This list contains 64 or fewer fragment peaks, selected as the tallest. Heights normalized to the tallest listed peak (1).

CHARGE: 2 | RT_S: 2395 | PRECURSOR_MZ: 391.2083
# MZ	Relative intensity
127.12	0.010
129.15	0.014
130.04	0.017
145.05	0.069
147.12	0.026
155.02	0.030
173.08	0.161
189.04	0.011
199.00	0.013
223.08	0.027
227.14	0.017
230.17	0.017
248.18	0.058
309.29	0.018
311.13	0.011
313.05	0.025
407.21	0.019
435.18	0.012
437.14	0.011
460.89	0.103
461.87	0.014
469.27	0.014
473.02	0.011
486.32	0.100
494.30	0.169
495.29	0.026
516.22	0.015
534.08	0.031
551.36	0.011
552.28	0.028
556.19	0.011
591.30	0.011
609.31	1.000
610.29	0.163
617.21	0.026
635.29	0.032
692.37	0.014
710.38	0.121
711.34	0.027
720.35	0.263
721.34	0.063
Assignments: 147.12 y1 | 248.18 y2 | 494.30 y4 | 609.31 y5 | 710.38 y6 | 173.08 b2 | 635.29 b6 | 155.02 b2-H2O | 617.21 b6-H2O | 145.05 a2 | 495.29 y4 13C | 610.29 y5 13C | 711.34 y6 13C
Best match: ATDFVTK (prob. 0.99)
Mods: none; Elemental formula: C35H56N8O12; Neutral mass: 780.402 Da; Residues whose order the peaks leave open: F4-V5

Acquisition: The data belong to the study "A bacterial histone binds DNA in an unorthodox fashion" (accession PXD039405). Conditions of this sample: organism: Bdellovibrio bacteriovorus; material: cells; extract: sucrose gradient top fraction (soluble cytosolic proteins); method: LTQ Orbitrap Velos, CID, 120 min stepped gradient. Proteolysis was carried out with trypsin. MS/MS fragmentation: CID. Expect fragment mass errors of up to 0.5 m/z.